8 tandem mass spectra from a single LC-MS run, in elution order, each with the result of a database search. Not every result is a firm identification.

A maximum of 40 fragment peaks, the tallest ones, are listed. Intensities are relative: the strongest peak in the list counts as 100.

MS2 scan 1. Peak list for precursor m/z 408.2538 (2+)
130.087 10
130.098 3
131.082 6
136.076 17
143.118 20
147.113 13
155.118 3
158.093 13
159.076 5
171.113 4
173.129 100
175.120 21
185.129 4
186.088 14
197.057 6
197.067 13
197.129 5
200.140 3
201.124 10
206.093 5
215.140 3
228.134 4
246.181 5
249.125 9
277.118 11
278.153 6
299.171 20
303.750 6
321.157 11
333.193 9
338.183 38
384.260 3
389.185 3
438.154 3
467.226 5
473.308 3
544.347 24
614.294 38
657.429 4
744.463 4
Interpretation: ASIANIVK 99%
Molecular formula: C36H66N10O11
Theoretical neutral mass: 814.4913 Da
Bonds covered: 6 of 7
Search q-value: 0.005
Source protein: T-complex protein 1 subunit alpha (TCP1, A0A3Q2HLJ5)
Location: 33-40
Ions assigned:
544.347  y5+
147.113  y1+
130.087  y1-NH3+
131.082  a2+
159.076  b2+
246.181  y2+
744.463  y7+
657.429  y6+
473.308  y4+

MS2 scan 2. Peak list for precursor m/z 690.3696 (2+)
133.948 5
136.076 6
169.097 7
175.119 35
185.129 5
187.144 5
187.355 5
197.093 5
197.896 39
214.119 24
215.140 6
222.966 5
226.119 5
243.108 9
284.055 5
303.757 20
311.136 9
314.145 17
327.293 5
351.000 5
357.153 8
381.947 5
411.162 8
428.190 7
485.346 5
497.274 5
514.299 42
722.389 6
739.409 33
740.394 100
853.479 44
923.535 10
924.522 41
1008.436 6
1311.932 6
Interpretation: VNNQALPQ(deam)PIER 98%
Molecular formula: C59H98N18O20
Theoretical neutral mass: 1378.7205 Da
Bonds covered: 6 of 11
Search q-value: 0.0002
Ions assigned:
740.394  y6+
853.479  y7+
514.299  y4+
924.522  y8+
175.119  y1+
214.119  b2+
314.145  internal-NQA
311.136  b3-NH3+
243.108  internal-NQ
357.153  internal-NNQ
428.190  internal-NNQA
722.389  y6-H2O+
497.274  y4-NH3+
185.129  internal-AL
197.093  b2-NH3+

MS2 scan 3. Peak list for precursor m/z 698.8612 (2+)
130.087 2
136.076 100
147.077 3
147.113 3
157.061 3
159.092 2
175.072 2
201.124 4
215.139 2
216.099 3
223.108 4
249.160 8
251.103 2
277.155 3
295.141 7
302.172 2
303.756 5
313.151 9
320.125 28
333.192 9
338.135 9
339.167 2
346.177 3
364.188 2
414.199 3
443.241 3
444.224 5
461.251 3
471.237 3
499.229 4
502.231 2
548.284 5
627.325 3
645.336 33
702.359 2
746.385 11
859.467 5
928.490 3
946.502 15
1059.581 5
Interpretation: SSYLSLTPSQWK 99%
Molecular formula: C64H97N15O20
Theoretical neutral mass: 1395.7034 Da
Bonds covered: 10 of 11
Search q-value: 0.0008
Source protein: Immmunoglobulin lambda light chain variable region (IGL, A0A0A1E6M0)
Location: 200-211
Ions assigned:
136.076  immonium Y
645.336  y5+
320.125  b3-H2O+
946.502  y8+
746.385  y6+
313.151  internal-PSQ
338.135  b3+
333.192  y2+
249.160  internal-YL-CO
295.141  internal-PSQ-H2O
444.224  y3-NH3+
1059.581  y9+
859.467  y7+
548.284  y4+
201.124  internal-LS
499.229  internal-PSQW
223.108  internal-SY-CO
216.099  internal-SQ
461.251  y3+
147.113  y1+
277.155  internal-YL
157.061  b2-H2O+
928.490  y8-H2O+
443.241  y3-H2O+
346.177  internal-SYL-H2O
414.199  internal-TPSQ
147.077  a2+
627.325  y5-H2O+
251.103  internal-SY
175.072  b2+
130.087  y1-NH3+
302.172  internal-SLT
159.092  immonium W
364.188  internal-SYL
215.139  internal-LT

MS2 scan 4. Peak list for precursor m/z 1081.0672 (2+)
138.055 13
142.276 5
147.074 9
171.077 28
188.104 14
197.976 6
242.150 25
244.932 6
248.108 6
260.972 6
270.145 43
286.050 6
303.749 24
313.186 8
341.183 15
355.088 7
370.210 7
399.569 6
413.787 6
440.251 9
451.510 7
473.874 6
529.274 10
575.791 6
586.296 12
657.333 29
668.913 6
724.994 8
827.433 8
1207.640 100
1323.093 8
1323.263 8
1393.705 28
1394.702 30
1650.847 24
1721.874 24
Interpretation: GLP(ox)GVAGSLGEP(ox)GPLGIAGP(ox)P(ox)GAR 35%
Ions assigned:
1207.640  y13+
270.145  internal-P(ox)GV
1394.702  y15+ M+1
657.333  y7+
171.077  internal-P(ox)G
1393.705  y15+
242.150  internal-GIA
1721.874  y19+
1650.847  y18+
341.183  b4+
586.296  y6+
529.274  y5+
440.251  b5+
313.186  a4+
827.433  y9+

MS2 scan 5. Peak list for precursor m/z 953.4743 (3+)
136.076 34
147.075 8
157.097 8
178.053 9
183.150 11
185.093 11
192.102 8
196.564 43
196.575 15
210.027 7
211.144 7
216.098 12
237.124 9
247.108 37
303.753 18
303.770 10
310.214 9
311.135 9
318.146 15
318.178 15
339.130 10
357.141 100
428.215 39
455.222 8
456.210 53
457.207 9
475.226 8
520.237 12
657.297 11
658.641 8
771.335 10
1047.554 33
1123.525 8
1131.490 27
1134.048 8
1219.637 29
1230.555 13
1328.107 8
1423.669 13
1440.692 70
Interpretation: YTASSQVLLPSGDVPLVC(cam)TVNHSN(deam)GNK 90%
Molecular formula: C122H196N34O43S
Theoretical neutral mass: 2857.3916 Da
Bonds covered: 7 of 26
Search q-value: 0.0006
Source protein: Ig mu chain C region (IGHM, A0A3Q2H908)
Location: 196-222
Ions assigned:
357.141  internal-PSGD
1440.692  y13+
456.210  internal-PSGDV
247.108  b2-H2O+
136.076  immonium Y
1131.490  y10+
318.178  y3+
318.146  b3-H2O+
1230.555  y11+
1423.669  y13-NH3+
520.237  y5+
657.297  y6+
771.335  y7+
237.124  a2+
310.214  internal-VPL

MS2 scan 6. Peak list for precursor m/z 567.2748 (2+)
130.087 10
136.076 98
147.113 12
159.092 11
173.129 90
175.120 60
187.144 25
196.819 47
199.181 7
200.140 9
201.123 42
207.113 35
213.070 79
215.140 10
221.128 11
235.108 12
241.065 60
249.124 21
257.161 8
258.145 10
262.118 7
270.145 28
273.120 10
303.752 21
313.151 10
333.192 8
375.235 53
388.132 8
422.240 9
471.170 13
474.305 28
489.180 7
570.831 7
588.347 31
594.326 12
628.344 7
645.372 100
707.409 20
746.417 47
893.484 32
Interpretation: C(pyrocam)PFTGNVSIR 75%
Ions assigned:
645.372  y6+
173.129  internal-SI-CO
213.070  a2+
241.065  b2+
175.120  y1+
375.235  y3+
746.417  y7+
201.123  internal-SI
893.484  y8+
588.347  y5+
474.305  y4+
249.124  internal-FT
471.170  b4-H2O+
221.128  internal-FT-CO
273.120  internal-TGN
388.132  b3+
489.180  b4+
628.344  y6-NH3+

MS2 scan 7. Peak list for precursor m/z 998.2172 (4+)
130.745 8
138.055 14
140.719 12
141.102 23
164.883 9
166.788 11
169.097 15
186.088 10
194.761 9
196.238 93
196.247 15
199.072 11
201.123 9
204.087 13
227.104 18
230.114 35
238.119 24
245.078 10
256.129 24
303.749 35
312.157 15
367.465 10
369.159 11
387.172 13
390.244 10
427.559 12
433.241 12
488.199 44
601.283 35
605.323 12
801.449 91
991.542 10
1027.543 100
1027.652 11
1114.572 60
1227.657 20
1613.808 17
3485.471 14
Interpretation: TQEEISEDSQLESLQDEGQSAAPASMISPEPVTATGQK isolated at M+1 60% or TQEEISEDSQLESLQ(deam)DEGQSAAPASMISPEPVTATGQK 10% or TQEEISEDSQ(deam)LESLQDEGQSAAPASMISPEPVTATGQK 10% or TQEEISEDSQLESLQDEGQ(deam)SAAPASMISPEPVTATGQK 10%
Deamidation and a 13C precursor both add about 1 Da.
Source protein: Microtubule-associated protein (MAP4, A0A3Q2LJQ0)
Location: 545-582
Ions assigned for the first candidate:
1027.543  y10+
801.449  y8+
1114.572  y11+
488.199  b4+
601.283  b5+
230.114  b2+
256.129  internal-PAS
238.119  internal-PAS-H2O
141.102  internal-AP-CO
1227.657  y12+
227.104  internal-PE
1613.808  y16+
169.097  internal-AP
387.172  internal-PASM
605.323  y6+
433.241  y4+
245.078  internal-ED
186.088  internal-GQ
201.123  internal-IS

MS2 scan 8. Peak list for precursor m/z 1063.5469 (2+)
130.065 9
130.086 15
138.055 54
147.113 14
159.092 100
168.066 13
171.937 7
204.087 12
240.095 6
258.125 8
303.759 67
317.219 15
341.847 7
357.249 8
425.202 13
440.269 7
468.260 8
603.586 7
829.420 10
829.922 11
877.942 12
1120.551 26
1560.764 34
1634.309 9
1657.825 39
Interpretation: IAWPPPTELGSSGSGLEEGIK isolated at M+1 90%
Molecular formula: C95H149N23O32
Theoretical neutral mass: 2124.0739 Da
Bonds covered: 6 of 20
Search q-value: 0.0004
Source protein: LIM domain and actin binding 1 (LIMA1, F6R0Q5)
Location: 531-551
Ions assigned:
159.092  immonium W
1657.825  y17+
1560.764  y16+
1120.551  y12+
317.219  y3+
130.086  y1-NH3+
147.113  y1+
425.202  internal-PPTE
877.942  y18++
829.922  y17++ M+1
829.420  y17++
468.260  b4+
258.125  internal-AW
440.269  a4+

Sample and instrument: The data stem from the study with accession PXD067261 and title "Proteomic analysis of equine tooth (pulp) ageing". This sample is of Equus caballus origin. Label-free proteomics of horse cheek tooth dental pulp to characterise protein changes with ageing and dental disease. Teeth came from mature adult, old healthy and diseased (apical infection) horses, with old healthy teeth as age-matched controls for disease. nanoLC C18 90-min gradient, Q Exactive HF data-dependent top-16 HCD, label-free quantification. The sample: material: dental pulp of cheek tooth; extract: guanidine hydrochloride extract. The protein sample was treated with trypsin for digestion. Spectra were acquired on Q Exactive HF.